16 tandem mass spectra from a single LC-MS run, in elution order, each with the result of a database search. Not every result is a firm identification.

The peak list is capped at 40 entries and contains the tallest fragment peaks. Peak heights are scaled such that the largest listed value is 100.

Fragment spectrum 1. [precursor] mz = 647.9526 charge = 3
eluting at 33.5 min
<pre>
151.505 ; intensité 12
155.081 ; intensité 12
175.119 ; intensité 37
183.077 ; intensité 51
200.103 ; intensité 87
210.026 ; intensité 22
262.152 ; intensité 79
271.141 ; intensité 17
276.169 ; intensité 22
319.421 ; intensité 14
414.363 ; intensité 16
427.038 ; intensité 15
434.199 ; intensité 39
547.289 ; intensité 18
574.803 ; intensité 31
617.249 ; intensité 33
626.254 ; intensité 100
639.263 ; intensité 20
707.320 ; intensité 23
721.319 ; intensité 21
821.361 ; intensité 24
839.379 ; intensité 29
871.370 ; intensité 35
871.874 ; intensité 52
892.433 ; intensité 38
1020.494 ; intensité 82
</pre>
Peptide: AQATESQKM(ox)ENC(cam)LGDSR picked at isotope +1 - fairly confident; AQATESQ(deam)KM(ox)ENC(cam)LGDSR - doubtful
The 1 Da shift has two readings: isotope or deamidation.
Matched intensity: 53%
Protein match: LIM domain and actin-binding protein 1 (Lima1, Q9ERG0)
Residues: 153-169
Neutral mass: 1940.836 Da (M+1 peak)
Annotation, assuming the first: y_1 at 175.12, b_2-NH3 at 183.08, b_2 at 200.10, y_2 at 262.15, b_3 at 271.14, y_4 at 434.20, y_5 at 547.29, y_6 at 707.32, y_7 at 821.36, y_15-CH4SO²⁺ at 839.38, y_15²⁺ at 871.37, y_15²⁺ iso1 at 871.87

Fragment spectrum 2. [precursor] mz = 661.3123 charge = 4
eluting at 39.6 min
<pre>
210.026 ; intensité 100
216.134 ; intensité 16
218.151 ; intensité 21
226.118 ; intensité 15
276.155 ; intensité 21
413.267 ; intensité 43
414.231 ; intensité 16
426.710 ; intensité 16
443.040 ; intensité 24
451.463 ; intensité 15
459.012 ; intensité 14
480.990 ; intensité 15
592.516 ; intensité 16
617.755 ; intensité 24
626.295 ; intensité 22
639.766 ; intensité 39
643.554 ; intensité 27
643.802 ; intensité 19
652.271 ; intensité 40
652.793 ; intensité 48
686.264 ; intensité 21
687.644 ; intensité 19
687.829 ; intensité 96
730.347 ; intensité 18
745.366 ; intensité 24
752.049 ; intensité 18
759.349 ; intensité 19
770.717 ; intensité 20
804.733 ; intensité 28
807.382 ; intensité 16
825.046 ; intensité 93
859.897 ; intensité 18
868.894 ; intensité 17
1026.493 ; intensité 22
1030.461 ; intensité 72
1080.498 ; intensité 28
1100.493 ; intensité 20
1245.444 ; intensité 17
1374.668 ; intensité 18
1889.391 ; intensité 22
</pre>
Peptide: APPTSKPEDSAADPNHGSHSESVAPR picked at isotope +1 - tentative
Neutral mass: 2641.220 Da (M+1 peak)
Annotation: y_13²⁺ at 687.83, y_16-H2O²⁺ at 807.38, y_24³⁺ at 825.05, y_17²⁺ at 859.90, y_10 at 1026.49, y_20²⁺ at 1030.46, b_22²⁺ at 1100.49, y_13 at 1374.67

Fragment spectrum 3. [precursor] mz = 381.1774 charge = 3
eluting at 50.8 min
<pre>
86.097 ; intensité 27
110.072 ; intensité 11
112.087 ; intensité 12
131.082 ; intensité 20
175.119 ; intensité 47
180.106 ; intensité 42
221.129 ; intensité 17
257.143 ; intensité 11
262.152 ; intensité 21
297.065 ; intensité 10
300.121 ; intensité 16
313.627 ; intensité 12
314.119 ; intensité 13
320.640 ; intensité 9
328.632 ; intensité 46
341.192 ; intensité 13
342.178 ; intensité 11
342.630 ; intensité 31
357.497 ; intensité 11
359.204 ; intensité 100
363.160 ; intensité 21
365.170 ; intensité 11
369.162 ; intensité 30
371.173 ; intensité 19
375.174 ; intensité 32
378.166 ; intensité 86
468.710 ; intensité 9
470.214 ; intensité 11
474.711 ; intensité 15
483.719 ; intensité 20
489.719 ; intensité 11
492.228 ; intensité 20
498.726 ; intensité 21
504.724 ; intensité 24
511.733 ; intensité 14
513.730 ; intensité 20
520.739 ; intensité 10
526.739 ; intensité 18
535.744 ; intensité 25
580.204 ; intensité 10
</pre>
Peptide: ASTLESGVPSR and a calcium ion in place of two protons (+37.947 Da), position not fixed by the fragments - fairly confident
Neutral mass: 1140.510 Da
Annotation: immonium L/I at 86.10, immonium R-NH3 at 112.09, a_2 at 131.08, y_1 at 175.12, y_3²⁺ at 180.11, y_4-NH3²⁺ at 221.13, y_2 at 262.15, y_3-H2O at 341.19, y_3-NH3 at 342.18, y_10³⁺ at 357.50, y_3 at 359.20, precursor-H2O³⁺ at 375.17, y_9-NH3²⁺ at 483.72, y_9²⁺ at 492.23, y_10-H2O²⁺ at 526.74, y_10²⁺ at 535.74

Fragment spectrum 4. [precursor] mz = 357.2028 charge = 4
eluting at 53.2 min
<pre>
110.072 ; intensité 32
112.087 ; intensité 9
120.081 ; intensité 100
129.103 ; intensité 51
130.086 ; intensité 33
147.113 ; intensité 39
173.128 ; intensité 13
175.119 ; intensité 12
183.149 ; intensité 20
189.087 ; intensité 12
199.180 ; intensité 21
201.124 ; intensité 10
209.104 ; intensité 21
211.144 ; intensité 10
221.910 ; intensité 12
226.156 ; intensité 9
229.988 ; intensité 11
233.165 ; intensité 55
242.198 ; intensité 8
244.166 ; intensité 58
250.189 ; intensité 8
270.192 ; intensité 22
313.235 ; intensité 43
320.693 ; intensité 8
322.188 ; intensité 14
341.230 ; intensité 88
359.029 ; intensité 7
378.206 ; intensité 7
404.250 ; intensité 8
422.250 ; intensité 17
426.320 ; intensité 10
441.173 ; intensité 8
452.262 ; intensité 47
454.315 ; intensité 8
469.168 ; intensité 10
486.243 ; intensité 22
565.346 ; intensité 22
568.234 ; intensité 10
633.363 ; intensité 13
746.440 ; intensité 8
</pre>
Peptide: RLAISEDHVASVK picked at isotope +1 - confident
Matched intensity: 43%
Protein match: Echinoderm microtubule-associated protein-like 4 (Eml4, Q3UMY5)
Residues: 51-63
Neutral mass: 1424.782 Da (M+1 peak)
Annotation: immonium H at 110.07, immonium R-NH3 at 112.09, y_1-H2O at 129.10, y_1-NH3 at 130.09, y_1 at 147.11, a_2 at 242.20, b_2 at 270.19, a_3 at 313.24, y_6²⁺ at 320.69, b_3 at 341.23, y_7²⁺ at 378.21, y_4 at 404.25, a_4 at 426.32, b_4 at 454.32, internal SEDH at 469.17, y_9²⁺ at 486.24

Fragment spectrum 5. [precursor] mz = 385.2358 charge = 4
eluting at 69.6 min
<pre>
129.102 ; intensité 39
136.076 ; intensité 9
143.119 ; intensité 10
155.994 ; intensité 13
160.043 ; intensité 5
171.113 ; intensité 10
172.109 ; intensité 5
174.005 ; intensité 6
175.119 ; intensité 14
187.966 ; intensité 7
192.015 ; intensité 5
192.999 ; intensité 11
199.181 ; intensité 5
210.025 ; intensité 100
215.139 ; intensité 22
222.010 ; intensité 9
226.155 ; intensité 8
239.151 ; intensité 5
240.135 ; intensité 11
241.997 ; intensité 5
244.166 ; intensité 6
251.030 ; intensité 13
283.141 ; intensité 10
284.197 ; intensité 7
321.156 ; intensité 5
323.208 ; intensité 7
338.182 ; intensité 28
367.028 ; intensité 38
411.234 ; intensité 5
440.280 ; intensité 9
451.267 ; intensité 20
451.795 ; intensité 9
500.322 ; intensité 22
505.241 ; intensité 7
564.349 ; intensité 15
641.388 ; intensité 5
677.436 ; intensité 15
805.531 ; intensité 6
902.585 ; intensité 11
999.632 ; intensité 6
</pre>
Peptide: QKPGQPPKLLIYR - confident
Matched intensity: 37%
Neutral mass: 1536.914 Da
Specificity: one end was not made by the enzyme
Annotation: immonium Y at 136.08, y_1 at 175.12, b_2-H2O at 239.15, b_2-NH3 at 240.14, internal PGQ at 283.14, y_2-NH3 at 321.16, internal PPK at 323.21, y_2 at 338.18, b_4 at 411.23, y_3 at 451.27, y_7²⁺ at 451.80, y_8²⁺ at 500.32, y_4 at 564.35, y_11²⁺ at 641.39, y_5 at 677.44, y_6 at 805.53, y_7 at 902.59, y_8 at 999.63

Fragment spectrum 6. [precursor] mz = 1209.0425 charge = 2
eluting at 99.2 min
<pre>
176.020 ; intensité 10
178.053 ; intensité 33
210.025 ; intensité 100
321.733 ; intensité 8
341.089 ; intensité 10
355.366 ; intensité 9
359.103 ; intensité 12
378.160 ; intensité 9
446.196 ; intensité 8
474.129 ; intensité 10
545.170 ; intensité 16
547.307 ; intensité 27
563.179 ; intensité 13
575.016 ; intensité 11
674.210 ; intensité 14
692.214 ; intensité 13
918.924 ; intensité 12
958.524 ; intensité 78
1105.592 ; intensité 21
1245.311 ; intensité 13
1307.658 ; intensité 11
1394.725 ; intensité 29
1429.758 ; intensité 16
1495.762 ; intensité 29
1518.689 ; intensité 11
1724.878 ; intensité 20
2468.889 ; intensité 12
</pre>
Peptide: ESC(cam)DAETQTSTTFPSQVSLAEK picked at isotope +1 - fairly confident
Matched intensity: 51%
Protein match: Centriole and centriolar satellite protein OFD1 (Ofd1, Q80Z25)
Residues: 154-175
Neutral mass: 2416.070 Da (M+1 peak)
Annotation: b_3-H2O at 359.10, b_4-H2O at 474.13, b_5-H2O at 545.17, y_5 at 547.31, b_5 at 563.18, b_6-H2O at 674.21, b_6 at 692.21, y_9 at 958.52, y_10 at 1105.59, y_13 at 1394.73, y_14 at 1495.76, y_16 at 1724.88

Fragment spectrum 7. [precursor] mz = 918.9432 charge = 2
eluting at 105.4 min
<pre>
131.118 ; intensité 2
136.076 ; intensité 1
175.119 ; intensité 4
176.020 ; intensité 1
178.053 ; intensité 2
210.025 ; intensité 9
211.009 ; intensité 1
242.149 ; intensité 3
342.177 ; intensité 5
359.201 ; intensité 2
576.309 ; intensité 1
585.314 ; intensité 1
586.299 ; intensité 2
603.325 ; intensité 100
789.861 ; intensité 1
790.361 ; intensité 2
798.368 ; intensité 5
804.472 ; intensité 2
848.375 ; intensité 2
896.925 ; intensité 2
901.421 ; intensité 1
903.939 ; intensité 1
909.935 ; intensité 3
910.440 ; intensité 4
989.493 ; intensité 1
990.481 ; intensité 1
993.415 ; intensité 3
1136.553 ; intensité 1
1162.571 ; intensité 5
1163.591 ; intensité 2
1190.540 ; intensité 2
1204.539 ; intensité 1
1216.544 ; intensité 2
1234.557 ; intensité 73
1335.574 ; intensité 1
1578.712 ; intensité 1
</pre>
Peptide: LQPSSSPETGLDPFPSR + a sodium ion in place of a proton (+21.982 Da) (site open) - tentative
Neutral mass: 1835.872 Da
Annotation: y_1 at 175.12, b_2 at 242.15, y_3-NH3 at 342.18, y_3 at 359.20, y_5-H2O at 585.31, y_5-NH3 at 586.30, y_5 at 603.33, y_15-NH3²⁺ at 789.86, y_15-NH3²⁺ iso1 at 790.36, y_15²⁺ at 798.37, b_8 at 848.38, precursor-H2O²⁺ at 909.94, precursor-H2O²⁺ iso1 at 910.44, y_9 at 989.49, b_12-H2O at 1216.54, b_12 at 1234.56, y_15-NH3 at 1578.71

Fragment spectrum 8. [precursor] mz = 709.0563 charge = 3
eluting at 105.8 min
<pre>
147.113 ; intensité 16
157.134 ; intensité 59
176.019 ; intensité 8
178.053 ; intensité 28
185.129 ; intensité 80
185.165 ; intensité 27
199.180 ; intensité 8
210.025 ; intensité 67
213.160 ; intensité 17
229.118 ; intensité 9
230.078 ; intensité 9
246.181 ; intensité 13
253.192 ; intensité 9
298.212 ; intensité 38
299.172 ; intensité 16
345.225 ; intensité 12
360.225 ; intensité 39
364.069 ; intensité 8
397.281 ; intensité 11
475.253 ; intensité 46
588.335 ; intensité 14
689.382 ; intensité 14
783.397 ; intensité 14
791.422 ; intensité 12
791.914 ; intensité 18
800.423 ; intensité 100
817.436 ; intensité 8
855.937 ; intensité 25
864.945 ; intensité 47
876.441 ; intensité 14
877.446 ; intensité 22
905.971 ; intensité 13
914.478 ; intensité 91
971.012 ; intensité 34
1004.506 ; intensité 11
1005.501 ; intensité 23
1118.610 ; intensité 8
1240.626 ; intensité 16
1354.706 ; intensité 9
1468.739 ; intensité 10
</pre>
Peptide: ALIVEPSRELAEQTLN(deam)NVK - fairly confident; ALIVEPSRELAEQTLNN(deam)VK - doubtful
The doubt is over which residue is modified.
Matched intensity: 72%
Protein match: ATP-dependent RNA helicase DDX1 (Ddx1, Q91VR5)
Residues: 289-307
Neutral mass: 2124.147 Da
Annotation, assuming the first: y_1 at 147.11, a_2 at 157.13, b_2 at 185.13, internal IV-CO at 185.17, internal IV at 213.16, internal VE at 229.12, internal N(deam)N at 230.08, y_2 at 246.18, b_3 at 298.21, y_3 at 360.23, b_4 at 397.28, y_4 at 475.25, y_5 at 588.34, y_6 at 689.38, y_14-H2O²⁺ at 791.42, y_14-NH3²⁺ at 791.91, y_14²⁺ at 800.42, y_7 at 817.44, y_15-H2O²⁺ at 855.94, y_15²⁺ at 864.95, y_16-NH3²⁺ at 905.97, y_16²⁺ at 914.48, y_17²⁺ at 971.01

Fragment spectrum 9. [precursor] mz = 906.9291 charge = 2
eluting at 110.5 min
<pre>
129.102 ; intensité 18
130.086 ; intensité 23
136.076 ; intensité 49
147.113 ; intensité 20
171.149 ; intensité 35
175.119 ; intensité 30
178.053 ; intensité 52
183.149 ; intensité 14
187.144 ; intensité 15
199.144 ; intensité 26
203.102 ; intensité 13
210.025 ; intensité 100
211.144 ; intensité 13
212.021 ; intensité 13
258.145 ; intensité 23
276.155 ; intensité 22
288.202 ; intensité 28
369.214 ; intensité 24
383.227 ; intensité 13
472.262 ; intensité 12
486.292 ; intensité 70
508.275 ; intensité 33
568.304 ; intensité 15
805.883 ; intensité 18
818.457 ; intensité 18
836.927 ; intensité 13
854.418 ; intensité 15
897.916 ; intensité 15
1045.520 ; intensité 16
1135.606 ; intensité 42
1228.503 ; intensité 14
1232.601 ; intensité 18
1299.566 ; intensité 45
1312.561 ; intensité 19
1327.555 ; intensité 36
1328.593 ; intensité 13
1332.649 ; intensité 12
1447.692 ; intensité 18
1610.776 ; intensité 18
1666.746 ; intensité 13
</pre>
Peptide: no peptide assigned
Neutral mass: 1811.844 Da

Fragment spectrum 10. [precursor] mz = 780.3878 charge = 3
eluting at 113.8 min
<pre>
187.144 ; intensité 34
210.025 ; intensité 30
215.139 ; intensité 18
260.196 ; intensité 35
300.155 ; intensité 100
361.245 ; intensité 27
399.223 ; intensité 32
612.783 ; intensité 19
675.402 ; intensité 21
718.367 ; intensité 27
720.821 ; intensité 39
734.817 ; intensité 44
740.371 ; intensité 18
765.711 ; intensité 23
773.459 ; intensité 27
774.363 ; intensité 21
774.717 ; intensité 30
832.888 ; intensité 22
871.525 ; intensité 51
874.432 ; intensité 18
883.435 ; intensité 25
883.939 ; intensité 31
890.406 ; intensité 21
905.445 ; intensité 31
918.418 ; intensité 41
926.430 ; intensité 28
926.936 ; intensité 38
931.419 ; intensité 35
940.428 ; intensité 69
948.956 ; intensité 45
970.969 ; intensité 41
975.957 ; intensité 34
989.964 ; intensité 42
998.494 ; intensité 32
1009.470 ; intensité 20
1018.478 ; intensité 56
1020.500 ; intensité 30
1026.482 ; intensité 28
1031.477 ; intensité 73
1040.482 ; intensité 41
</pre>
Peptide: ADIVMTQTPASVSEPVGGTVTIK with a calcium ion in place of two protons (+37.947 Da); the site is not settled - tentative
Neutral mass: 2338.142 Da
Annotation: y_2 at 260.20, b_3 at 300.16, y_3 at 361.25, b_4 at 399.22, y_7 at 675.40, y_21³⁺ at 718.37, y_15²⁺ at 740.37, precursor-NH3³⁺ at 774.72, y_9 at 871.53, y_18²⁺ at 905.45, y_19²⁺ at 970.97, y_20²⁺ at 1020.50

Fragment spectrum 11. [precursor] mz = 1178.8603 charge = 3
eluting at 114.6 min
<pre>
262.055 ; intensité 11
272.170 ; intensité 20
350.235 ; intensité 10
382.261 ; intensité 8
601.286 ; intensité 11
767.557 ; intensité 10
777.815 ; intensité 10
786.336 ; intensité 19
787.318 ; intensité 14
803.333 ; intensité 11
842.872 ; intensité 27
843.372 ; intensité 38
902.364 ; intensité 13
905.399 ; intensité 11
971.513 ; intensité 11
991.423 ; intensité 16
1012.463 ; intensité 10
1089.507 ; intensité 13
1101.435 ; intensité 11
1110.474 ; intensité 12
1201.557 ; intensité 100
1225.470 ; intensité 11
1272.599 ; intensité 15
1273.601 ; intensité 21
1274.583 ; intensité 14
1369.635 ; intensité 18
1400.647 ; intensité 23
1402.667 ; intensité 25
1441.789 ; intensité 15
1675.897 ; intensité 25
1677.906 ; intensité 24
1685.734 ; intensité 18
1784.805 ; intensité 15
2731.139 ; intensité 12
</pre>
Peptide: IPFTLEAHSEDEEADVSC(cam)TGAAPLSTNAC(cam)GEPR picked at isotope +3 - fairly confident
Matched intensity: 51%
Protein match: Protein aurora borealis (Bora, Q8BS90)
Residues: 328-360
Neutral mass: 3533.559 Da (M+3 peak)
Annotation: y_2 at 272.17, y_11²⁺ at 601.29, y_7-NH3 at 786.34, y_7 at 803.33, b_15²⁺ at 842.87, b_15²⁺ iso1 at 843.37, y_9 at 991.42, y_11 at 1201.56, y_12 at 1272.60, y_12 iso1 at 1273.60, b_12 at 1369.64, y_14 at 1400.65

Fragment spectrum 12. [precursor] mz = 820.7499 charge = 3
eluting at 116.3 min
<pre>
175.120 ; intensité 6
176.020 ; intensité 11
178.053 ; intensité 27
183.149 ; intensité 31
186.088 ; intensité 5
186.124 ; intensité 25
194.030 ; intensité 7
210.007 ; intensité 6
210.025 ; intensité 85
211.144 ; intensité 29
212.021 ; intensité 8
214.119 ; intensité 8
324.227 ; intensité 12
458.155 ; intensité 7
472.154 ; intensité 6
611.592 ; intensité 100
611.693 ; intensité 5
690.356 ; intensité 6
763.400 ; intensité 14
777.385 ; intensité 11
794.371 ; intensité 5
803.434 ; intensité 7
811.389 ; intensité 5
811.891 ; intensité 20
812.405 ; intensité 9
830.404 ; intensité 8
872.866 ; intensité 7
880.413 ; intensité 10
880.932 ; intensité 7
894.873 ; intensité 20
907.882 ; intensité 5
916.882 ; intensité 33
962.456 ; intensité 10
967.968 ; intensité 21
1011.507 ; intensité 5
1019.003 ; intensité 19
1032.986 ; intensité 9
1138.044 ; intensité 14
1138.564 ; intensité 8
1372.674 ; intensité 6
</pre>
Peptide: NVPILYTASQ(deam)AC(cam)LQHPDVAAYK - leaning; NVPILYTASQAC(cam)LQ(deam)HPDVAAYK - doubtful
The doubt is over which residue is modified.
Protein match: Catenin alpha-1 (Ctnna1, P26231)
Residues: 217-238
Neutral mass: 2459.228 Da
Annotation, assuming the first: a_2 at 186.12, b_2 at 214.12, y_7 at 763.40, y_15²⁺ at 830.40, y_16²⁺ at 880.93, y_17²⁺ at 962.46, y_9-NH3 at 1011.51, y_18²⁺ at 1019.00, y_12 at 1372.67

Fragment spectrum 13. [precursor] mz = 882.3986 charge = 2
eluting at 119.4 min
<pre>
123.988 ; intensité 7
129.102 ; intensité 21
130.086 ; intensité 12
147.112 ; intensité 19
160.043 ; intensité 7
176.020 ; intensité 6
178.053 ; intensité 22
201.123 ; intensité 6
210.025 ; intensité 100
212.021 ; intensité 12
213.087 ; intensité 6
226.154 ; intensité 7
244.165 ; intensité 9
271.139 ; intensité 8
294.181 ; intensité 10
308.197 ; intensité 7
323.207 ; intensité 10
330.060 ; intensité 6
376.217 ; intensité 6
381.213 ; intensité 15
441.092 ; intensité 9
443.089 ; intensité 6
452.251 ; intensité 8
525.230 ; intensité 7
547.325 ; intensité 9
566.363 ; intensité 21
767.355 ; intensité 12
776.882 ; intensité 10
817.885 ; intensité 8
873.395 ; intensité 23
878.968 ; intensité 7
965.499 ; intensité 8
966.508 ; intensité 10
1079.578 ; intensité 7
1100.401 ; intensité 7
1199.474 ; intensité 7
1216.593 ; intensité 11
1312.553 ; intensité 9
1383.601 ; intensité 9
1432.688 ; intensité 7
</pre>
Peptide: ETTDTDTADQVIASFK, carrying a sodium ion in place of a proton (+21.982 Da) at an undetermined site - fairly confident
Protein match: Alpha-actinin-4 (Actn4, P57780)
Residues: 839-854
Neutral mass: 1762.783 Da
Annotation: y_1-H2O at 129.10, y_1-NH3 at 130.09, y_1 at 147.11, b_2-H2O at 213.09, y_2 at 294.18, y_3 at 381.21, y_4 at 452.25, y_5-H2O at 547.33, y_14²⁺ at 767.36, y_15²⁺ at 817.89, precursor-H2O²⁺ at 873.40, y_10 at 1079.58, b_10 at 1100.40, b_11 at 1199.47, y_11 at 1216.59, b_12 at 1312.55, b_13 at 1383.60

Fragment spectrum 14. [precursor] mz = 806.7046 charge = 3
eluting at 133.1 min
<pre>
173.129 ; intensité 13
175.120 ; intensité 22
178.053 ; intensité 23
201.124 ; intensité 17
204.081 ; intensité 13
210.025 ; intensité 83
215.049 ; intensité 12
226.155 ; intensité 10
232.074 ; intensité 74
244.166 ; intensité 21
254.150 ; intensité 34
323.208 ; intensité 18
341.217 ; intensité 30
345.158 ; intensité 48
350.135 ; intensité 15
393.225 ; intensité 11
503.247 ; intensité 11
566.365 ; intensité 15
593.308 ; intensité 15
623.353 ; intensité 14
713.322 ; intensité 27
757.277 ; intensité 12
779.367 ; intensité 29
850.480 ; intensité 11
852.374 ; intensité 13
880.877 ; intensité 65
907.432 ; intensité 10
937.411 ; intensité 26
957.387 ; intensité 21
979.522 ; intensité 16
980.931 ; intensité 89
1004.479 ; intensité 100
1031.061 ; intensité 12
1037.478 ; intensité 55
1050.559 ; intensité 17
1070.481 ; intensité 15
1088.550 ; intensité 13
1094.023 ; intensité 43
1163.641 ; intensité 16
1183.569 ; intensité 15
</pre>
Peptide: AC(cam)LISLGYDIGNDPQGEAEFAR + a sodium ion in place of a proton (+21.982 Da) (site open) - fairly confident
Protein match: Alpha-actinin-1 (Actn1, Q7TPR4)
Residues: 773-794
Neutral mass: 2417.092 Da
Annotation: internal IS-CO at 173.13, y_1 at 175.12, internal IS at 201.12, a_2 at 204.08, b_2 at 232.07, b_3 at 345.16, y_3 at 393.23, y_5 at 593.31, y_13²⁺ at 713.32, y_7 at 779.37, y_15²⁺ at 852.37, y_16²⁺ at 880.88, y_8 at 907.43, y_17²⁺ at 937.41, y_18²⁺ at 980.93, y_9 at 1004.48, y_19²⁺ at 1037.48, b_10-H2O at 1088.55, y_20²⁺ at 1094.02

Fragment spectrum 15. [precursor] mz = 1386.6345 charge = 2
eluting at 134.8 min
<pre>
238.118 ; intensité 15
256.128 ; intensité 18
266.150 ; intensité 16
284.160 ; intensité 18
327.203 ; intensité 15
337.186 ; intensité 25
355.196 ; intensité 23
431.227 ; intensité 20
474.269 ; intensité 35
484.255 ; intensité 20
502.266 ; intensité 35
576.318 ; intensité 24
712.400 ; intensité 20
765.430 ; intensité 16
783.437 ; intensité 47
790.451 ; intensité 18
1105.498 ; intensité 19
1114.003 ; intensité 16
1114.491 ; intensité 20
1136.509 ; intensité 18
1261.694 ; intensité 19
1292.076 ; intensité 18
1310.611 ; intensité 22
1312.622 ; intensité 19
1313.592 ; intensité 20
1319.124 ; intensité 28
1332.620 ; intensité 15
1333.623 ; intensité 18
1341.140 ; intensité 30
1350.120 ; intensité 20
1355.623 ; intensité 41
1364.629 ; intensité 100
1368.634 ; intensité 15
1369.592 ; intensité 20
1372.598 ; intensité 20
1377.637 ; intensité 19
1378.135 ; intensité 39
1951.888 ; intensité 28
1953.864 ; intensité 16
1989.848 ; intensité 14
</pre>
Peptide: APSVFPLAPC(cam)C(cam)GDTPSSTVTLGC(cam)LVK with a calcium ion in place of two protons (+37.947 Da); the site is not settled - tentative
Neutral mass: 2771.254 Da
Annotation: b_3-H2O at 238.12, b_3 at 256.13, internal PSV-H2O at 266.15, internal PSV at 284.16, a_4 at 327.20, b_4-H2O at 337.19, b_4 at 355.20, internal PSVF at 431.23, a_5 at 474.27, b_5-H2O at 484.26, b_5 at 502.27, y_5 at 576.32, b_7 at 712.40, b_8-H2O at 765.43, b_8 at 783.44, y_7 at 790.45, y_12 at 1261.69, precursor-H2O²⁺ at 1377.64, precursor-NH3²⁺ at 1378.14, y_18 at 1989.85

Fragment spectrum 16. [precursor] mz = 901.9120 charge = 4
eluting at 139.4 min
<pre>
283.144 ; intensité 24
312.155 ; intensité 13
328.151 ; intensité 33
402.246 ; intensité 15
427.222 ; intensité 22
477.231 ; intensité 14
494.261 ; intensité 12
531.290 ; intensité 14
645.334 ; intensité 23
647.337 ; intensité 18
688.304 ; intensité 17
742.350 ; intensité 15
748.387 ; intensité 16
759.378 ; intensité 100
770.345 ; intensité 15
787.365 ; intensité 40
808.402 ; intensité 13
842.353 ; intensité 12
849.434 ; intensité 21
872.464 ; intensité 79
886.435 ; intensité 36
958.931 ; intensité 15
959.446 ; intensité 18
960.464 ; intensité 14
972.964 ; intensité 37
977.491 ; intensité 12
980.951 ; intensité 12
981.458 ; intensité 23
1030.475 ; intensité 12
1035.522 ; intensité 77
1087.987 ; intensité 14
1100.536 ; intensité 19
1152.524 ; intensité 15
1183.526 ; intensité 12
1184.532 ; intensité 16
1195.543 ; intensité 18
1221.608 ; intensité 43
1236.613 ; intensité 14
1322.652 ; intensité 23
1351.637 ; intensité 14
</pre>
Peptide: TPEVTC(cam)VVVDVSQDDPEVQFTWYINNEQVR with a potassium ion in place of a proton (+37.956 Da); the site is not settled - fairly confident
Neutral mass: 3603.619 Da
Annotation: b_3 at 328.15, y_3 at 402.25, b_4 at 427.22, y_4 at 531.29, y_5 at 645.33, b_6 at 688.30, y_6-NH3 at 742.35, y_6 at 759.38, b_7 at 787.37, y_7 at 872.46, b_8 at 886.44, y_15²⁺ at 980.95, y_15²⁺ iso1 at 981.46, y_8 at 1035.52, b_10 at 1100.54, y_9 at 1221.61, y_10 at 1322.65

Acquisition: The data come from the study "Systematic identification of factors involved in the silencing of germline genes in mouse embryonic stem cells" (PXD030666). Organism of origin: Mus musculus. The study seeks factors that silence germline genes in mouse embryonic stem cells, using a genome-wide CRISPR knockout screen with a Dazl-GFP reporter. For proteomics, endogenous USP7 was immunoprecipitated from wild-type and Usp7-knockout embryonic stem cells in three independent experiments. The knockout cells serve as the negative control for identifying USP7 interactors. Experimental condition: material: embryonic stem cells; genotype: Usp7 knockout; treatment: anti-USP7 immunoprecipitation; extract: USP7 immunoprecipitate. The proteins had been digested by trypsin. Source instrument: Q Exactive Plus.